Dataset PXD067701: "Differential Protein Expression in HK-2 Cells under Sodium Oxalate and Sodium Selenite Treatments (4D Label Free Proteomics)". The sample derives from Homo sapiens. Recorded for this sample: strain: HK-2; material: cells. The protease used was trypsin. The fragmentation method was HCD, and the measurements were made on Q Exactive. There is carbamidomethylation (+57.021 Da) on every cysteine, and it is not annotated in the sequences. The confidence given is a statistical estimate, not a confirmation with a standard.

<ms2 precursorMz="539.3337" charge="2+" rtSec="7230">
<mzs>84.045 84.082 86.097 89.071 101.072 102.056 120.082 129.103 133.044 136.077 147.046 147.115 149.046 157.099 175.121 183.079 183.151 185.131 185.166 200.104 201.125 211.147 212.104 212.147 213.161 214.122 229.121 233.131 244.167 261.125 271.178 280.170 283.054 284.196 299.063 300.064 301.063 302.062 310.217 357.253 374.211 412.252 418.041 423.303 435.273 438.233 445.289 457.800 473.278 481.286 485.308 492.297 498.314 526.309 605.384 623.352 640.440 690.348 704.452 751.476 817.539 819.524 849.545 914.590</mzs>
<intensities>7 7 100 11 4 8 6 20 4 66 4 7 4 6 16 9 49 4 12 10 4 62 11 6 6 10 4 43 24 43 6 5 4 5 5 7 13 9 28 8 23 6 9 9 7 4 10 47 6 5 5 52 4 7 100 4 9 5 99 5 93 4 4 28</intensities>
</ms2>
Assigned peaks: imm L/I 86.097, imm F 120.082, imm Y 136.077, y1 175.121, internal-PL-CO 183.151, internal-LV-CO 185.166, internal-PL 211.147, internal-PL M+1 212.147, internal-LV 213.161, a2 233.131, b2 261.125, y2-NH3 271.178, internal-PLV 310.217, b3 374.211, internal-PLVL 423.303, y3 435.273, a4 445.289, y8 2+ 457.800, b4 473.278, y4 492.297, y5 605.384, y6 704.452, y7 817.539, y8 914.590
Proposed peptide: YPLVLGFLR
Assignment confidence: high
Chemical formula: C54H84N12O11; Share of listed intensity explained: 76%; Bonds covered: 7 of 8; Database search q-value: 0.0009; Protein match: Nucleolar and coiled-body phosphoprotein 1 (NOLC1, Q14978); Position in protein: 15-23; Taxon: Homo sapiens